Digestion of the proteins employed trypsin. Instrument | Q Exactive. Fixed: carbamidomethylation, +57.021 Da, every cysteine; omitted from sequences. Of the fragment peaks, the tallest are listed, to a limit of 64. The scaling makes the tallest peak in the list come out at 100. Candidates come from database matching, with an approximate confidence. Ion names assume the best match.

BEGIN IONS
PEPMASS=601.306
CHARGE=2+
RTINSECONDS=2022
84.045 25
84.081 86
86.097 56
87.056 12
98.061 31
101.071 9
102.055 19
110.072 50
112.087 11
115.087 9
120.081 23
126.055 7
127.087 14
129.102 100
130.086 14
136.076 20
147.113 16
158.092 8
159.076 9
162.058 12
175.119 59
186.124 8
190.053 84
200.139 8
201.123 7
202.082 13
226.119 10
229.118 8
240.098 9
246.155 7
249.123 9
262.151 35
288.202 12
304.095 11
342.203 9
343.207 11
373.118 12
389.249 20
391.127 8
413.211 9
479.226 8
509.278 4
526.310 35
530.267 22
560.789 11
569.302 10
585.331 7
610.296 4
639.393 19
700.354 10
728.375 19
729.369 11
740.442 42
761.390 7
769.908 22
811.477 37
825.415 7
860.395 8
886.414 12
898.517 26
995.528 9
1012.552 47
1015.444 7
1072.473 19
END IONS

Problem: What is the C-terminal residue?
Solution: Arginine (R).

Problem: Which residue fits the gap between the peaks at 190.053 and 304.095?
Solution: Gap of 114.042 observed, consistent with residue mass 114.043 for asparagine (N).

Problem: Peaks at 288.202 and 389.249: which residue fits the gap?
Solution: Peak-to-peak difference 101.047; matches threonine (T), residue mass 101.048.

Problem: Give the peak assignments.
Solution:
y1 175.119
y2 288.202
y3 389.249
y4 526.310
y5 639.393
y6 740.442
y7 811.477
y8 898.517
y9 1012.552
b1 190.053
b2 304.095
b3 391.127
y1-NH3 158.092
y4-NH3 509.278
y9-NH3 995.528
b2-CH4SO 240.098
b3-H2O 373.118
a1 162.058
p-CH4SO++ 569.302
int(SA) 159.076
int(NS) 202.082
Imm-L/I 86.097
Imm-N 87.056
Imm-H 110.072
Imm-R-NH3 112.087

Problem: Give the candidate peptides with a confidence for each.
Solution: [Acetyl]-M[Oxidation]NSATIHTLR
Match confidence: 0.99

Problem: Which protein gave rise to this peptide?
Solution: Synembryn-A (DPMN_000684, A0A9D4MJH0), residues 1 to 10.